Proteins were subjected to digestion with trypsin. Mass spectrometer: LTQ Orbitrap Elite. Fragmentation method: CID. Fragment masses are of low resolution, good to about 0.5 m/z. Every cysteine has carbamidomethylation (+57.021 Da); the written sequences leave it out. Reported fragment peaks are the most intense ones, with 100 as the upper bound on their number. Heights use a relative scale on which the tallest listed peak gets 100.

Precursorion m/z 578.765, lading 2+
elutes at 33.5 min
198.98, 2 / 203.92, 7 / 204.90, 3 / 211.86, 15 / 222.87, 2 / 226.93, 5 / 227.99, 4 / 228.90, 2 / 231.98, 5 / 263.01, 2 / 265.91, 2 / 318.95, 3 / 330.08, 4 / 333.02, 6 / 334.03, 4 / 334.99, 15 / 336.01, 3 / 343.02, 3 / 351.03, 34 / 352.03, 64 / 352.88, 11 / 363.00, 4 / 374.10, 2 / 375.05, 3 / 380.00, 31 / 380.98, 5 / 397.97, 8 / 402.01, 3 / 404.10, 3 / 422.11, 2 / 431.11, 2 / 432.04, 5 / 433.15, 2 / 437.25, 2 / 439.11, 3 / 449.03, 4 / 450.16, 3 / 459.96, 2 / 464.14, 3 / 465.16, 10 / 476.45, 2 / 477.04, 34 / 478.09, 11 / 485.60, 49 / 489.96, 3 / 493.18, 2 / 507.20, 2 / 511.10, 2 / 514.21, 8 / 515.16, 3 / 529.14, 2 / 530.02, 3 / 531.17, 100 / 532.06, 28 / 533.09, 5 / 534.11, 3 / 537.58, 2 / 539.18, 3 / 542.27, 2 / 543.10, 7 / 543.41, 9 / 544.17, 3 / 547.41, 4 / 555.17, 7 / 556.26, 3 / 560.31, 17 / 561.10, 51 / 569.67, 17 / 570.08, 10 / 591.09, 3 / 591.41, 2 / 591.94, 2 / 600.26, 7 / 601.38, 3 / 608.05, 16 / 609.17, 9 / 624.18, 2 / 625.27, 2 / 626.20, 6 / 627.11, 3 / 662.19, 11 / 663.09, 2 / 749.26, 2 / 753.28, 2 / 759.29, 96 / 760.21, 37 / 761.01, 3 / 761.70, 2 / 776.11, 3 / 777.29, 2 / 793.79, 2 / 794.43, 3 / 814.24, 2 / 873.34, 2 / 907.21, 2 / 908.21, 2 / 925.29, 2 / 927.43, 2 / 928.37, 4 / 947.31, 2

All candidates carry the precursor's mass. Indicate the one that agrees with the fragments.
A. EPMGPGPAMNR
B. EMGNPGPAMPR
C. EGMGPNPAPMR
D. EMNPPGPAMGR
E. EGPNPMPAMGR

Pick E, EGPNPMPAMGR.

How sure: confident
Peak assignments: 231.98 (y2); 363.00 (y3); 380.00 (b4-H2O or y7^2+); 397.97 (b4); 477.04 (b5-H2O); 485.60 (y9^2+); 531.17 (y5); 532.06 (y5 13C); 569.67 (precursor-H2O^2+); 608.05 (b6-H2O); 626.20 (b6); 627.11 (b6 13C); 662.19 (y6); 663.09 (y6 13C); 759.29 (y7); 760.21 (y7 13C); 873.34 (y8); 907.21 (b9-H2O); 925.29 (b9)